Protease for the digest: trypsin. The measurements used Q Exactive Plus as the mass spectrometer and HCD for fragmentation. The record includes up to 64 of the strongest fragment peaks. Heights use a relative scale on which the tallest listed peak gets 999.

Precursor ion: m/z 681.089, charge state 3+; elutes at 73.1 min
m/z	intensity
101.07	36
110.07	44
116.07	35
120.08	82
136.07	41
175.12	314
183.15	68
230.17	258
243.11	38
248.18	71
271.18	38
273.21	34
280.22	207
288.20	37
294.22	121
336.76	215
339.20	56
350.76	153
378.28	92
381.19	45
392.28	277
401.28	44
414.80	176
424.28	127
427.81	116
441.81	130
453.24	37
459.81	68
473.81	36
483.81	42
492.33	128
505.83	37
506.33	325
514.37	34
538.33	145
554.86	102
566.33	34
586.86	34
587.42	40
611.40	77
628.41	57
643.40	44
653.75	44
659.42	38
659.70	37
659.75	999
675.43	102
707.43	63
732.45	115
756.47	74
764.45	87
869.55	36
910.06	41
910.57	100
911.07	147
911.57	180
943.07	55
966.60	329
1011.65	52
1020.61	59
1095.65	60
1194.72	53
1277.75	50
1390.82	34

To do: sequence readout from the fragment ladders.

For the precursor at m/z 681.089 in charge state 3+, the neutral mass is 2040.245 Da.

y series, C-terminal end first, starting from the mass of water plus a proton (19.018):
y1 175.12: +156.10 = R
y2 288.20: +113.08 = L/I
y3 401.28: +113.08 = L/I
y4 514.37: +113.09 = L/I
y5 628.41: +114.04 = N
y6 756.47: +128.06 = Q
y7 869.55: +113.08 = L/I
y8 966.60: +97.05 = P
y9 1095.65: +129.05 = E
y10 1194.72: +99.07 = V
How far from the last y ion to MH+? 846.53 = residues not identified by this step

The steps fix [gap 846.53]VEPLQNLLLR, where a mass stands for residues that they leave open. L stands for leucine or isoleucine, which have the same mass.

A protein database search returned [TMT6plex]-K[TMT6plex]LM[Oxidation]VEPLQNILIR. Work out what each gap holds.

846.53 = [TMT6plex]-K[TMT6plex]LM[Oxidation] (calculated 846.540)
The peptide's calculated mass is 2040.253 Da.

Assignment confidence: 99%
Labelled peaks: 659.75 is parent-CH4SO+++, 966.60 is y8+, 175.12 is y1+, 230.17 is intact tag, 350.76 is b2++, 538.33 is b5++, 424.28 is b3++, 294.22 is b1++, 764.45 is b9++, 756.47 is y6+, 707.43 is b8++, 1095.65 is y9+, 628.41 is y5+, 339.20 is internal-PLQ, 1194.72 is y10+, 1011.65 is b5-CH4SO+, 1277.75 is y11-CH4SO+, 401.28 is y3+, 643.40 is b7++, 483.81 is y8++, 587.42 is b1+, 271.18 is y2-NH3+, 288.20 is y2+, 453.24 is internal-PLQN, 473.81 is b4++, 101.07 is imm(Q), 869.55 is y7+, 586.86 is b6++, 514.37 is y4+, 1390.82 is y12-CH4SO+, 566.33 is internal-PLQNI